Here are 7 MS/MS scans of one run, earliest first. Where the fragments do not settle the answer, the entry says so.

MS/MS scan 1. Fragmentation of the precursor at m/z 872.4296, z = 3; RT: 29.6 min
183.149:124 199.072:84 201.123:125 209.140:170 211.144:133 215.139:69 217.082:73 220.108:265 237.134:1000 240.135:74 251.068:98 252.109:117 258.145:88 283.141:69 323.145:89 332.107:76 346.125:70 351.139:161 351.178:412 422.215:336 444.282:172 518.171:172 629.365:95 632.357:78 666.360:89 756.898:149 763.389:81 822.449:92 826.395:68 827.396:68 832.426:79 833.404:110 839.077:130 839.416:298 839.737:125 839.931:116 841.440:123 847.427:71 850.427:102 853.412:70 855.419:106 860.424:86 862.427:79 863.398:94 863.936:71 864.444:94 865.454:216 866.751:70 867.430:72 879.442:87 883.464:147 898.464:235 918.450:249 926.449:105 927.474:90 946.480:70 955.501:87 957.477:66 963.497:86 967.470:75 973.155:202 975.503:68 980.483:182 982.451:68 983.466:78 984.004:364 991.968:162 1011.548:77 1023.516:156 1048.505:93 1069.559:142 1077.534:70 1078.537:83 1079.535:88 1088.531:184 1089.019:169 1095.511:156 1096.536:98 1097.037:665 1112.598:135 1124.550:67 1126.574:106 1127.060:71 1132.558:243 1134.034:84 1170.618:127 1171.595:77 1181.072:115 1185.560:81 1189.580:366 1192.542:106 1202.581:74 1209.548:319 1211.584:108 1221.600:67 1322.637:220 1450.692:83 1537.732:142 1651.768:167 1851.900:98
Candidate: VHNAPIMSLNSQLNDDAQRYAEK at M+1 0.99
Peak identities:
m/z 183.149: internal-PI-CO
m/z 201.123: internal-SL
m/z 209.140: a2
m/z 211.144: internal-PI
m/z 237.134: b2
m/z 252.109: internal-HN
m/z 258.145: y2-H2O
m/z 283.141: internal-NAP
m/z 323.145: internal-HNA
m/z 351.178: b3
m/z 422.215: b4
m/z 632.357: b6
m/z 666.360: y5
m/z 763.389: b7
m/z 826.395: y14++
m/z 832.426: b8-H2O
m/z 833.404: b8-NH3
m/z 839.077: y22+++
m/z 839.416: y22+++ M+1
m/z 850.427: b8
m/z 865.454: y7
m/z 926.449: y16++
m/z 946.480: b9-NH3
m/z 963.497: b9
m/z 980.483: y8
m/z 983.466: y17-NH3++
m/z 991.968: y17++
m/z 1048.505: y18++
m/z 1088.531: y19-NH3++
m/z 1095.511: y9
m/z 1097.037: y19++
m/z 1132.558: y20++
m/z 1181.072: y21-NH3++
m/z 1189.580: y21++
m/z 1192.542: y10-NH3
m/z 1209.548: y10
m/z 1322.637: y11
m/z 1450.692: y12
m/z 1537.732: y13
m/z 1651.768: y14
m/z 1851.900: y16

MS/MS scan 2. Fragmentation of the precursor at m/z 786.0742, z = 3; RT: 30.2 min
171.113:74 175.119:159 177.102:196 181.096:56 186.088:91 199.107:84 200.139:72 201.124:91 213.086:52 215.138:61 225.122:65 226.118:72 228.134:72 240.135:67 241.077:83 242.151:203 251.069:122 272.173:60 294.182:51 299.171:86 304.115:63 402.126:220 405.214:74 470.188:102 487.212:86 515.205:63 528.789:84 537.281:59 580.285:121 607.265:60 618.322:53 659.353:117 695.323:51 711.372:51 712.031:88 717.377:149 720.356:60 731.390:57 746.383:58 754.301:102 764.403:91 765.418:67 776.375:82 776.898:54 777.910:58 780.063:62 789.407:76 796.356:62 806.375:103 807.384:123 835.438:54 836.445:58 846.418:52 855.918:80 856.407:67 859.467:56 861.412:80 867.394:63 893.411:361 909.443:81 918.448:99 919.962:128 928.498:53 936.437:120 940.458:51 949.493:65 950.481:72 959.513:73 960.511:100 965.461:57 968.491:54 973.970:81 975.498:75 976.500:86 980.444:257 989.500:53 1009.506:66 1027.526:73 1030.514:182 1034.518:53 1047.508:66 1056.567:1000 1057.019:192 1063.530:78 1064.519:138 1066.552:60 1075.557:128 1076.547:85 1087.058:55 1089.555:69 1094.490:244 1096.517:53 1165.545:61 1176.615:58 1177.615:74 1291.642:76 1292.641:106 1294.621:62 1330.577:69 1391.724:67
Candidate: GFPTIKVFGANKNSPTDYNGAR at M+2 0.99
Peak identities:
m/z 175.119: y1
m/z 177.102: a2
m/z 580.285: y5
m/z 695.323: y6
m/z 717.377: y20+++
m/z 731.390: b14++
m/z 796.356: y7
m/z 806.375: y15++
m/z 855.918: y16++
m/z 893.411: y8
m/z 919.962: y17++
m/z 976.500: y18++
m/z 980.444: y9
m/z 1066.552: y20-H2O++
m/z 1075.557: y20++
m/z 1094.490: y10

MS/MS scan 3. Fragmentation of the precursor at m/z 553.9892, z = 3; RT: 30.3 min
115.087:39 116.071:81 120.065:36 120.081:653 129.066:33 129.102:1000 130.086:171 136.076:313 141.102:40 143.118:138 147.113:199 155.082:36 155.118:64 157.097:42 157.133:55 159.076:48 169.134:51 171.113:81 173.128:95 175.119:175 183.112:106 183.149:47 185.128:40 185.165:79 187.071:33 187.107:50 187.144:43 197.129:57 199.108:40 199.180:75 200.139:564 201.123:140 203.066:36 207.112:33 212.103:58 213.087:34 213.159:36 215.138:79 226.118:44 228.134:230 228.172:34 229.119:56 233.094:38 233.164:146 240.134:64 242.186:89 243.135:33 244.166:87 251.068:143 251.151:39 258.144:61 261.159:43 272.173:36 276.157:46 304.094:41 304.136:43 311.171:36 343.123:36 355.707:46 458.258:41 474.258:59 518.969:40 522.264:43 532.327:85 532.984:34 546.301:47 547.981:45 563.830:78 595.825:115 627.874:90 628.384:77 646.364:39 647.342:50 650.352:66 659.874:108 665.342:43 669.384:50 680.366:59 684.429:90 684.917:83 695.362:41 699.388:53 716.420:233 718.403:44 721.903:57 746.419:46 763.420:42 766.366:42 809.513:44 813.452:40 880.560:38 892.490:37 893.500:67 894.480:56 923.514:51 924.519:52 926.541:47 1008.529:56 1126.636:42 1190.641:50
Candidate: NILKGLEQLKM[Oxidation]VEK at M+1 0.98
Peak identities:
m/z 129.102: y1-H2O
m/z 130.086: y1-NH3
m/z 147.113: y1
m/z 200.139: a2
m/z 228.134: b2
m/z 258.144: y2-H2O
m/z 276.157: y2
m/z 458.258: y4-CH4SO
m/z 522.264: y4
m/z 547.981: p-NH3+++
m/z 563.830: y10-CH4SO++
m/z 595.825: y10++
m/z 627.874: y11-CH4SO++
m/z 650.352: y5
m/z 659.874: y11++
m/z 716.420: y12++
m/z 746.419: y6-NH3
m/z 1190.641: y10

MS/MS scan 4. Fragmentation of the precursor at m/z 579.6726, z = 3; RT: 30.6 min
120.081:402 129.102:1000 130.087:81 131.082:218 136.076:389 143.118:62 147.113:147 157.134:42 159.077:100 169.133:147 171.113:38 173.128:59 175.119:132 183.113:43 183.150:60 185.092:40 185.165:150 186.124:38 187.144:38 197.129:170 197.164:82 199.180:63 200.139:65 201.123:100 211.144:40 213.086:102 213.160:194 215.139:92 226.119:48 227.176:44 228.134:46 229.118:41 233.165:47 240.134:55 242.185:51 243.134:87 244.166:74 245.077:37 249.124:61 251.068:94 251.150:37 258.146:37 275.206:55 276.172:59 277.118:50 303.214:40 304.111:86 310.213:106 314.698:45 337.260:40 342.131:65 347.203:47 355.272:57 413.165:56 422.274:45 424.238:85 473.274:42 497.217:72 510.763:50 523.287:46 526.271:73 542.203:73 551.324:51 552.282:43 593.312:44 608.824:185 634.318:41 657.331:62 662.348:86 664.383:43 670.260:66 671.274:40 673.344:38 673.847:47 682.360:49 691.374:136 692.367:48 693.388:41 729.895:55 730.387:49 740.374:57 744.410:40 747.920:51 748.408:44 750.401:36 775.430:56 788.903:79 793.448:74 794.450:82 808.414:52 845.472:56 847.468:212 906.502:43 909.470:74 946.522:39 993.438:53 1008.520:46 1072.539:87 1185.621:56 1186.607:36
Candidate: KLLPVLYTDGLKM[Oxidation]TK at M+1 0.99
Peak identities:
m/z 129.102: y1-H2O
m/z 130.087: y1-NH3
m/z 136.076: imm. Y
m/z 147.113: y1
m/z 169.133: b3-H2O++
m/z 242.185: b2
m/z 337.260: b3-H2O
m/z 347.203: y6++
m/z 355.272: b3
m/z 523.287: y4
m/z 593.312: y10++
m/z 682.360: y12-H2O++
m/z 691.374: y12++
m/z 693.388: y6
m/z 747.920: y13++
m/z 808.414: y7
m/z 845.472: y8-CH4SO
m/z 909.470: y8
m/z 1072.539: y9
m/z 1185.621: y10

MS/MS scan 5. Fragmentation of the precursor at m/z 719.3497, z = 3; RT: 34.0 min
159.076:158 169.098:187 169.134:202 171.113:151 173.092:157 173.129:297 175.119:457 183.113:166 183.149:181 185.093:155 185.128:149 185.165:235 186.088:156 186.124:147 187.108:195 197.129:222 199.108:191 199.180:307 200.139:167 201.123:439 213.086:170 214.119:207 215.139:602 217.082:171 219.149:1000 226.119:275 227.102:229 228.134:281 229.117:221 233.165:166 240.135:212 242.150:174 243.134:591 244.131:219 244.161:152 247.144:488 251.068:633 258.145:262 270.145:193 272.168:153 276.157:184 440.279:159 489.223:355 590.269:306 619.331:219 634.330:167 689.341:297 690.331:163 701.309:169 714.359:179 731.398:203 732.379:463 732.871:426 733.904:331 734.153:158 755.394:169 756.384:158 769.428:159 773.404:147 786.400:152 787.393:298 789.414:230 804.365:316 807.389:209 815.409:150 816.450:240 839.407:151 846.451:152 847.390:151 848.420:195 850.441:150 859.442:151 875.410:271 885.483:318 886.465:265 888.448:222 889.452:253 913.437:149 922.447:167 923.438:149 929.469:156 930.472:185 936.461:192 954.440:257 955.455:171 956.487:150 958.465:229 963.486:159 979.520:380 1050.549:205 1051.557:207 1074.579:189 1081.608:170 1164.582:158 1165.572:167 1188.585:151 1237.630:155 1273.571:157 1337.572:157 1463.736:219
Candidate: FVVDIDKSIDM[+15.9949]ADVTPNCR at M+2 0.90
Peak identities:
m/z 175.119: y1
m/z 219.149: a2
m/z 247.144: b2
m/z 489.223: y4
m/z 590.269: y5
m/z 689.341: b6
m/z 804.365: y7
m/z 847.390: y15++
m/z 875.410: y8
m/z 886.465: b8-H2O
m/z 922.447: y17-CH4SO++
m/z 954.440: y17++
m/z 1337.572: y12

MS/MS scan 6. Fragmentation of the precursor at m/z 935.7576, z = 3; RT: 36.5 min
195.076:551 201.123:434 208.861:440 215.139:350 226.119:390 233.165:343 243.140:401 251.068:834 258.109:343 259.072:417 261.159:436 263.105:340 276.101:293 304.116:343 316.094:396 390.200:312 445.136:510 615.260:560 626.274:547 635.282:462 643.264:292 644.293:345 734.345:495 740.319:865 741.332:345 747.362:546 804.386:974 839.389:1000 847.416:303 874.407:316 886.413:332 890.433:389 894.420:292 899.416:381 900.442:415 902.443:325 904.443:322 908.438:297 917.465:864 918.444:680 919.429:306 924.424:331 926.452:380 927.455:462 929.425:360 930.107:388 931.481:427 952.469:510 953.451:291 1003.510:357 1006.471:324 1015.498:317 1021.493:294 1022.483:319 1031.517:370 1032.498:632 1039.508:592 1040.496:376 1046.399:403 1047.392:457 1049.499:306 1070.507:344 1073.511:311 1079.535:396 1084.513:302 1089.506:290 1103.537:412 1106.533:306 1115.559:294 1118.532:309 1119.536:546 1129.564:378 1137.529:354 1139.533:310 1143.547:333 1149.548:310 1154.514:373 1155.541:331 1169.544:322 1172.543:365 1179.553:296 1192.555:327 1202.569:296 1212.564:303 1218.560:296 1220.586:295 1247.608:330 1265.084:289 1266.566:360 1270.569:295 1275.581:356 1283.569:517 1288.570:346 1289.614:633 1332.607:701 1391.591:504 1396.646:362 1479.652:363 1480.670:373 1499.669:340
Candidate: QM[+15.9949]GEADDSLTKLCIEDSIVNKNYDS at M+1 0.85; anything else 0.15
Peak identities:
m/z 258.109: internal-GEA
m/z 259.072: b2-NH3
m/z 276.101: b2
m/z 316.094: b3-NH3
m/z 445.136: b4-NH3
m/z 626.274: y5
m/z 644.293: b12-H2O++
m/z 740.319: y6
m/z 741.332: y13-H2O++
m/z 839.389: y7
m/z 929.425: p-H2O+++
m/z 952.469: y8
m/z 1021.493: y18++
m/z 1022.483: y9-NH3
m/z 1039.508: y9
m/z 1046.399: b10-H2O
m/z 1047.392: b10-NH3
m/z 1070.507: y19-NH3++
m/z 1154.514: y10
m/z 1202.569: b22-NH3++
m/z 1265.084: y23++
m/z 1266.566: y11-NH3
m/z 1283.569: y11
m/z 1288.570: b12-NH3
m/z 1391.591: b13-NH3
m/z 1396.646: y12
m/z 1499.669: y13

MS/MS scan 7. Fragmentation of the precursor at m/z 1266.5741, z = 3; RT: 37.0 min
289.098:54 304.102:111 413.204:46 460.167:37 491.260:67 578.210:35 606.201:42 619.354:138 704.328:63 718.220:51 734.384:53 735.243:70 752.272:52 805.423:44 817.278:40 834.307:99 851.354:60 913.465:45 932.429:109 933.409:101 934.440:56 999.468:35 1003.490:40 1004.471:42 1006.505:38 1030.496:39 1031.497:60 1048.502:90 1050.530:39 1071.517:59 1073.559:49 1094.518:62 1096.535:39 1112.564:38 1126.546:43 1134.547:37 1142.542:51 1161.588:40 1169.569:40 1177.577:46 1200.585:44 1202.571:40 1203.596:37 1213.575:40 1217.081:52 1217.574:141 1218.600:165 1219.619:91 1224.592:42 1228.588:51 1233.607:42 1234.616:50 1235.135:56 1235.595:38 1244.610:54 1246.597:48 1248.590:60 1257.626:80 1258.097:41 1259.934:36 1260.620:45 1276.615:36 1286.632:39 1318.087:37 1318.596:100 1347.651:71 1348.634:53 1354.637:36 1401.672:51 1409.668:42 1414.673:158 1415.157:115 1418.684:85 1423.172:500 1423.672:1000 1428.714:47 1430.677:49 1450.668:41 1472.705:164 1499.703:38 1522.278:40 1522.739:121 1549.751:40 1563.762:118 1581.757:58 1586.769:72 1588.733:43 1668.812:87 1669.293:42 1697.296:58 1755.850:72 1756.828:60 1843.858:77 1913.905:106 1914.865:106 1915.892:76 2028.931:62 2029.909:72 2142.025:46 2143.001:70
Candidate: NCANGYEVVPLSDYQLDASSSYAEGINEADKTQSR at M+3 0.70; NCANGYEVVPLSDYQ[+0.9840]LDASSSYAEGINEADKTQSR at M+2 0.20
Peak identities (best match):
m/z 289.098: b3
m/z 413.204: internal-PLSD
m/z 460.167: b5
m/z 491.260: y4
m/z 606.201: b6-NH3
m/z 619.354: y5
m/z 704.328: internal-PLSDYQ
m/z 734.384: y6
m/z 735.243: b7-NH3
m/z 752.272: b7
m/z 805.423: y7
m/z 834.307: b8-NH3
m/z 851.354: b8
m/z 1030.496: y9-H2O
m/z 1031.497: y9-NH3
m/z 1048.502: y9
m/z 1071.517: y20++
m/z 1126.546: y21-H2O++
m/z 1142.542: b11-H2O
m/z 1161.588: y10
m/z 1200.585: y11-H2O
m/z 1217.081: y22++
m/z 1217.574: y22++ M+1
m/z 1218.600: y11
m/z 1318.087: y24++
m/z 1318.596: y24++ M+1
m/z 1347.651: y12
m/z 1401.672: y13-NH3
m/z 1414.673: y26-NH3++
m/z 1418.684: y13
m/z 1423.172: y26++
m/z 1423.672: y26++ M+1
m/z 1472.705: y27++
m/z 1563.762: y14-H2O
m/z 1581.757: y14
m/z 1586.769: y29++
m/z 1668.812: y15
m/z 1755.850: y16
m/z 1913.905: y18
m/z 2028.931: y19
m/z 2142.025: y20

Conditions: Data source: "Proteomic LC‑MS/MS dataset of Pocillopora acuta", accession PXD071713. Biological source: Pocillopora acuta. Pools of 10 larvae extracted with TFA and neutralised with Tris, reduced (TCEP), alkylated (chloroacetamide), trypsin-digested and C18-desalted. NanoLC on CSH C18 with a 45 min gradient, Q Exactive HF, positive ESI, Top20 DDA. Sample details: material: whole larvae (pool of 10); time: planula larva. Peptides were produced with trypsin as the protease. Spectra from Q Exactive HF, fragmentation method HCD.